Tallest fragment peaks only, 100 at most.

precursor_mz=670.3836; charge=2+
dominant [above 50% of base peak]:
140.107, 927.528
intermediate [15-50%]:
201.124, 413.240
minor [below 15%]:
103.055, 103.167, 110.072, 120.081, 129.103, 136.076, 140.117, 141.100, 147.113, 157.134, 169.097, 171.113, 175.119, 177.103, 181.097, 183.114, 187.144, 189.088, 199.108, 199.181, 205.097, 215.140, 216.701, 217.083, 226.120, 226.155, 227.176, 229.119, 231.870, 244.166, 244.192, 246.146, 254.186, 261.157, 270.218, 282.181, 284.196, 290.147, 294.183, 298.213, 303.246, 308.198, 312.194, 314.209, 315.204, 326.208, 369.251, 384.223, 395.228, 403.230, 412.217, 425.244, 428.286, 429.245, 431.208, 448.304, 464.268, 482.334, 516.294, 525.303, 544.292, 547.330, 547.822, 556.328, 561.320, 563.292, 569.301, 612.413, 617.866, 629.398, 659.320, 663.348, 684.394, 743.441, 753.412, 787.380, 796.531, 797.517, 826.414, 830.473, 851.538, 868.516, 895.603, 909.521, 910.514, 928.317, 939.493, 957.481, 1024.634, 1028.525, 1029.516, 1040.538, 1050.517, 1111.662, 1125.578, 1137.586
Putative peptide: DIK[+56.0262]PSNILLDR
How sure: fairly confident
Alternative assignments: none
Mods: propionylation on K3 | Formula: C59H102N16O19 | Mass error: +1.4 ppm | Intensity explained: 45% | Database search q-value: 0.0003 | Measured neutral mass: 1338.753 Da | Residues the ladder does not order: D1-I2
Identified fragments: 175.12 (y1), 199.18 (internal IL-28), 201.12 (a2), 227.18 (internal IL), 229.12 (b2), 254.19 (internal K[+56.0262]P-28), 270.22 (internal IK[+56.0262]-28), 282.18 (internal K[+56.0262]P), 290.15 (y2), 298.21 (internal IK[+56.0262]), 315.20 (y5^2), 395.23 (b3-18), 403.23 (y3), 412.22 (internal PSNI), 413.24 (b3), 464.27 (y8^2), 525.30 (internal PSNIL), 556.33 (y9^2), 629.40 (y5), 743.44 (y6), 830.47 (y7), 909.52 (y8-18), 927.53 (y8)

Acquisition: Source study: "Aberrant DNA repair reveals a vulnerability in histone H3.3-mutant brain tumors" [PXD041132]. Species: Homo sapiens. Sample details: strain: U2OS; material: cells (histone gel bands from total extract). The proteins had been digested by trypsin. Setup: Q Exactive HF, HCD.